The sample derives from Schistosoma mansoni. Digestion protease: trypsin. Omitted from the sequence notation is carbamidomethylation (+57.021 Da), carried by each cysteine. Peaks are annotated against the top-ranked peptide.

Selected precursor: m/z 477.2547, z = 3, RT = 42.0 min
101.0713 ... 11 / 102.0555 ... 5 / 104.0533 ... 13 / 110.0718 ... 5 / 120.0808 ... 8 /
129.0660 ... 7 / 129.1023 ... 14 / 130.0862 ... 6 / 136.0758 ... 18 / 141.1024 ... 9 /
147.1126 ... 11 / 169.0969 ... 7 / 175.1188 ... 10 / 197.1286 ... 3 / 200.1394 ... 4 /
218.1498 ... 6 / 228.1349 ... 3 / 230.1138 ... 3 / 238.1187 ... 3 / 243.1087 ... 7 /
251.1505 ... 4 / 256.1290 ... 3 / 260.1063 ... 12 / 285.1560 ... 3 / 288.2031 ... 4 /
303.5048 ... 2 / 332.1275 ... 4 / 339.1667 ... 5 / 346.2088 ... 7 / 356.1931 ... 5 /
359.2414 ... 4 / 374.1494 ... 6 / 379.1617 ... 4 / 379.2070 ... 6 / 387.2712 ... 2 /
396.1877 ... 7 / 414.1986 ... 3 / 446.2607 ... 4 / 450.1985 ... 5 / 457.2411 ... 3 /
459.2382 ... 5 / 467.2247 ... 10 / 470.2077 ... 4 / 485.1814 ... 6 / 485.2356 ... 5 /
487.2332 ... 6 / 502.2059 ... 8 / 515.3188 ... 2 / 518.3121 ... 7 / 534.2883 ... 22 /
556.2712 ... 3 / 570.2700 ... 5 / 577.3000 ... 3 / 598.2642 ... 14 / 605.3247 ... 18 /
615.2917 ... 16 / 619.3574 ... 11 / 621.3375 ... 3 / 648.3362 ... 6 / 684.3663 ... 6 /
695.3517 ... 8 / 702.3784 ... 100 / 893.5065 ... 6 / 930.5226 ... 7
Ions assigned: 101.0713: a2; 104.0533: M immonium; 129.0660: b2; 129.1023: y1-H2O; 130.0862: y1-NH3; 141.1024: internal PA-CO; 147.1126: y1; 169.0969: internal PA; 200.1394: y2-H2O; 218.1498: y2; 228.1349: internal NI; 230.1138: internal TGA; 238.1187: internal PAS-H2O; 243.1087: internal QN; 256.1290: internal PAS; 260.1063: b3; 346.2088: y4; 356.1931: internal QNI; 374.1494: internal MQN; 414.1986: internal PASTG; 485.1814: b5-NH3; 485.2356: internal PASTGA; 487.2332: internal MQNI; 502.2059: b5; 534.2883: y6; 598.2642: b6-NH3; 605.3247: y7; 615.2917: b6; 684.3663: y8-H2O; 702.3784: y8
Candidates:
1. GAMQNIIPASTGAAK | 0.99
Modified residues: none
Molecular formula: C60H104N18O20S
Precursor mass error: +1.9 ppm
Matched intensity: 65%
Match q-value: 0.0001
Residues the ladder does not order: G1-A2, Q4-N5, S10-T11, G12-A13